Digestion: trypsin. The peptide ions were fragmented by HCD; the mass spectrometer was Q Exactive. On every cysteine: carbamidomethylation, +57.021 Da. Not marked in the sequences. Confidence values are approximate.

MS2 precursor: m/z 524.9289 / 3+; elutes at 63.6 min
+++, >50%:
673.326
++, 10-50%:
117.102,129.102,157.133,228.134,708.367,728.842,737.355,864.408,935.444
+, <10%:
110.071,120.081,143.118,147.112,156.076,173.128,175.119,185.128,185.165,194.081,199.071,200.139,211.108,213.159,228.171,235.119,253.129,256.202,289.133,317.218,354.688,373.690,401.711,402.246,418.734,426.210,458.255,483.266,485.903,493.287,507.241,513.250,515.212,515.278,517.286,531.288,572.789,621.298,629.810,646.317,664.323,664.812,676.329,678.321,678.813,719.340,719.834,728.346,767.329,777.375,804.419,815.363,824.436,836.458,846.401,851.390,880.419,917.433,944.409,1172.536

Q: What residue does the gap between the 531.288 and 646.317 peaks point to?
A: For a gap of 115.029, the match is aspartate (D), with residue mass 115.027.

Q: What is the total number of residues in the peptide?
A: Its length is 13 residues.

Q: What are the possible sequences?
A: VQSNDNIRDEVQR - confident

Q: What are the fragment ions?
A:
175.119,y1
402.246,y3
531.288,y4
646.317,y5
401.711,y6(2+)
458.255,y7(2+)
515.278,y8(2+)
572.789,y9(2+)
629.810,y10(2+)
673.326,y11(2+)
737.355,y12(2+)
228.134,b2
621.298,y10-17(2+)
664.323,y11-18(2+)
664.812,y11-17(2+)
728.346,y12-18(2+)
728.842,y12-17(2+)
211.108,b2-17
200.139,a2

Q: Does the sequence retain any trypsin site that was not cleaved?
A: Cleavage was missed after R8, for a total of 1.

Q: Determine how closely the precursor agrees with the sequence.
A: The m/z should be 524.9290 in theory, so the error is -0.2 ppm.

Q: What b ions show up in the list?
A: b2.